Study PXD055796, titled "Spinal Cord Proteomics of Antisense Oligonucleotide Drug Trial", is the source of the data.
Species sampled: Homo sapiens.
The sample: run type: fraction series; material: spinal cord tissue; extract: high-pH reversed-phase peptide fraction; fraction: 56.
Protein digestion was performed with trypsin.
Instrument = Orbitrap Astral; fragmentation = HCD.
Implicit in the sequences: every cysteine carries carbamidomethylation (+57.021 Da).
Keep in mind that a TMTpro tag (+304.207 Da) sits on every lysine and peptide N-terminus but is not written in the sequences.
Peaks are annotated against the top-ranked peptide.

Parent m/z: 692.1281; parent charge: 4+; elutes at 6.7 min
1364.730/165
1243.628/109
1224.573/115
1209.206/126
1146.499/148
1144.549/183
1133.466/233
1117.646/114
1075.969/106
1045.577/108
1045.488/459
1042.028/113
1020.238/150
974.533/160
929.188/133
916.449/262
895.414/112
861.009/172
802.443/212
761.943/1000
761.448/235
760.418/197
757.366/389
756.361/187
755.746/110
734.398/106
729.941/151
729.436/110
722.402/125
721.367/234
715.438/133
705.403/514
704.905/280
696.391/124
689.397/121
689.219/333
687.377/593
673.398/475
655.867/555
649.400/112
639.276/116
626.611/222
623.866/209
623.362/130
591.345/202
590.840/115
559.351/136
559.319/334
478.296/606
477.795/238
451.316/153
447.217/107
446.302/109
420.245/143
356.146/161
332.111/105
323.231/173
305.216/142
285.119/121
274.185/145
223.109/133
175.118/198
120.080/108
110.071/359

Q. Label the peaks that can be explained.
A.
  175.118 y1
  274.185 y2
  559.319 y5
  687.377 y6
  916.449 y8
  1045.488 y9
  1144.549 y10
  1243.628 y11
  478.296 b3²⁺
  591.345 b5²⁺
  655.867 b6²⁺
  705.403 b7²⁺
  761.943 b8²⁺
  861.009 b10²⁺
  696.391 b7-H2O²⁺
  356.146 internal PEE
  305.216 cleaved tag

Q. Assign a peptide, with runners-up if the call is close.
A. M(ox)AKPEEVLVVENDQGEVVR [99%]